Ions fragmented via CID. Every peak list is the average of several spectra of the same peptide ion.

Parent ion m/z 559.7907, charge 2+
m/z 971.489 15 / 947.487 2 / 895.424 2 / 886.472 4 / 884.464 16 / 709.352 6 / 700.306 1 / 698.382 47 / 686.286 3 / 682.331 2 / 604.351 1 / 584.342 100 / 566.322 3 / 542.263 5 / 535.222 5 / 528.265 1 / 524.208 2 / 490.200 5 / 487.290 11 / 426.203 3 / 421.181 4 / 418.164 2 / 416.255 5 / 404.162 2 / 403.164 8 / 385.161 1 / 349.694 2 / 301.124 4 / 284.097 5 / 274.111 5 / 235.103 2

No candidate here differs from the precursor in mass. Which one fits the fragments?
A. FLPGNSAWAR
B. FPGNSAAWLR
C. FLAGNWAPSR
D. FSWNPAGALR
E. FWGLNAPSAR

FSWNPAGALR, listed as D. Matching b and y ions: 1 for A, 1 for B, 1 for C, 10 for D and 1 for E.

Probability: 0.99
Fragment annotation: y4 (416.26); y5 (487.29); y6 (584.34); y7 (698.38); y7^2 (349.69); y8 (884.46); y9 (971.49); b2 (235.10); b3 (421.18); b4 (535.22); b6-17 (686.29); int. SW (274.11); int. WN (301.12)